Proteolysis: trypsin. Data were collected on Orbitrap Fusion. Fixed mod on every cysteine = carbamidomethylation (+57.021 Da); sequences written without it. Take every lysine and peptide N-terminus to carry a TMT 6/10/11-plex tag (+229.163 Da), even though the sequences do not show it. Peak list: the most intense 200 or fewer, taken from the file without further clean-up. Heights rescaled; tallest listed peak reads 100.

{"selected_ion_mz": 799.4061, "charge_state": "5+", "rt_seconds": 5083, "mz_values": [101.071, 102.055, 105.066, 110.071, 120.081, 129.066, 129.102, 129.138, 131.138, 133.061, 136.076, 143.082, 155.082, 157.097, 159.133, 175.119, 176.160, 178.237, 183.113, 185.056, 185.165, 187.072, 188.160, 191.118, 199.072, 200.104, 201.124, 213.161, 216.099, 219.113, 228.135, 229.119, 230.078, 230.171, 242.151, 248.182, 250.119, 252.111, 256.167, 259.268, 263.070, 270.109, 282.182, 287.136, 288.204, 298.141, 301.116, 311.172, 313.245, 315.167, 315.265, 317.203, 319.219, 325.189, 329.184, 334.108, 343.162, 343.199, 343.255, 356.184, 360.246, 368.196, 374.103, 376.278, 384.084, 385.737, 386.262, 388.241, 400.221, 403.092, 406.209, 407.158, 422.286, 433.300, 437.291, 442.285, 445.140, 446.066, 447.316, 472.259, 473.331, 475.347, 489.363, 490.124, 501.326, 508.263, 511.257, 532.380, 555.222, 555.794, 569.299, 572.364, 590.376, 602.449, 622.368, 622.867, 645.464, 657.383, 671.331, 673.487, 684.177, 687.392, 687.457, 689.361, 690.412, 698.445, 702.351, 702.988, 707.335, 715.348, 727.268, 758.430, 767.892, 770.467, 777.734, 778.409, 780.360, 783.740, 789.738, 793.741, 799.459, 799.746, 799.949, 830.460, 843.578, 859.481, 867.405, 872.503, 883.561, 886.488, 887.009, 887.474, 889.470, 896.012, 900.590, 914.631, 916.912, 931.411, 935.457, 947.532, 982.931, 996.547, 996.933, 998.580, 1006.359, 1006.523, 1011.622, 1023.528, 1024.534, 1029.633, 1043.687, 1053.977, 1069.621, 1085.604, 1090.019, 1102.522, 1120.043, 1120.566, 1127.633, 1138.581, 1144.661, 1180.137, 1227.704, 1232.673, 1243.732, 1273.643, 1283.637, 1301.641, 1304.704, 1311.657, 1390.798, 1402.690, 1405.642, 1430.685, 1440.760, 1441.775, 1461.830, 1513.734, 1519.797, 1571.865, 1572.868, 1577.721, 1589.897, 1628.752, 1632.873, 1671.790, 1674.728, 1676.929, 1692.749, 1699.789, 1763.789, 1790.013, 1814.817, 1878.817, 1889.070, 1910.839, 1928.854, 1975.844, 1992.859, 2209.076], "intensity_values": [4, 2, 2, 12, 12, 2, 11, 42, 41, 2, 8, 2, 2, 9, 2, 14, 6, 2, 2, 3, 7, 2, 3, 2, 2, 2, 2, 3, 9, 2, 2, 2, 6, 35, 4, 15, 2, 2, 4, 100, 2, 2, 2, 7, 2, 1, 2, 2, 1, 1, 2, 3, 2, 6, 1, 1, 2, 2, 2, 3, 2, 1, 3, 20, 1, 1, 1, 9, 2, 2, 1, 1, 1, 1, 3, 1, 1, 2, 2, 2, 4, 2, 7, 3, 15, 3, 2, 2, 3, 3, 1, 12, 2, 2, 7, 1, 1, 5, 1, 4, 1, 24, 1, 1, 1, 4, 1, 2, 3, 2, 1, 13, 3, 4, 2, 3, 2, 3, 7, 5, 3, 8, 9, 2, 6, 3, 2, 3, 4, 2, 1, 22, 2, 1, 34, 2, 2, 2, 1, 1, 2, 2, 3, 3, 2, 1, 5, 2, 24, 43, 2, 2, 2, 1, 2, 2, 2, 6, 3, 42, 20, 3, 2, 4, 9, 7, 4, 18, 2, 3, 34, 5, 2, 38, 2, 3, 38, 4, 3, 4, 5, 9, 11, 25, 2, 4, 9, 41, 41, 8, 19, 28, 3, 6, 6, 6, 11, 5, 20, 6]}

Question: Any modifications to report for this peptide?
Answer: Yes. Reportable: deamidation on N5 and oxidation on M12.

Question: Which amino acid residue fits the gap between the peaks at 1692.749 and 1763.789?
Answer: The interval measures 71.040 and matches alanine (A), residue mass 71.037.

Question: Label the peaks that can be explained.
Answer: y7 at 1029.633, reporter ion at 129.138, b9 at 1138.581, reporter ion at 131.138, b13 at 1692.749, y13 at 1676.929, y11 at 1461.830, b11 at 1430.685, intact tag at 230.171, y6 at 900.590, y10 at 1390.798, y14 at 1790.013, b13-CH4SO at 1628.752, b5 at 687.392, b8 at 1024.534, b7 at 887.474, y8 at 1144.661, b14 at 1763.789, b10 at 1301.641, b3 at 501.326, y1 at 175.119, b6 at 758.430, b4 at 572.364, immonium H at 110.071, immonium F at 120.081, y12 at 1589.897, int. SQ at 216.099, b2 at 388.241, b12 at 1577.721, b13-H2O at 1674.728, y9 at 1243.732, b14-CH4SO at 1699.789, immonium Y at 136.076, int. SQA at 287.136, b31^3 at 1273.643, y9^2 at 622.368, int. LV-CO at 185.165, y15 at 1889.070, b9-H2O at 1120.566, y12-NH3 at 1572.868, y7-H2O at 1011.622, a11 at 1402.690, b10-H2O at 1283.637, immonium Q at 101.071, int. AIA at 256.167, y6-NH3 at 883.561, a3 at 473.331, b11-NH3^2 at 707.335, y8-NH3 at 1127.633, a7 at 859.481, b1 at 317.203, int. LV at 213.161, immonium E at 102.055, int. ISQ-H2O at 311.172, y13-NH3^2 at 830.460, int. NL at 228.135, int. ISQA at 400.221, int. IS at 201.124, int. AF-CO at 191.118, int. IS-H2O at 183.113, int. AF at 219.113, int. QA at 200.104, b18^2 at 1102.522, int. M[Oxidation]D at 263.070, y2 at 532.380, b12-H2O^2 at 780.360, int. AN[Deamidated] at 187.072, int. HN at 252.111, int. GP at 155.082, a2 at 360.246, int. DAN at 301.116, b8-H2O at 1006.523, y9^2 M+1 at 622.867, int. M[Oxidation]DA at 334.108, int. ISQ at 329.184, y5^2 at 422.286, y3 at 645.464, y6-NH3^2 at 442.285, int. NYE at 407.158

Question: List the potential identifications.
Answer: SAIAN[Deamidated]AEHNYEM[Oxidation]DANNLVISQAFVDEGPTLKR
P(correct): 0.99

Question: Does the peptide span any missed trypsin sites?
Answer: Number missed: 1, directly after K31.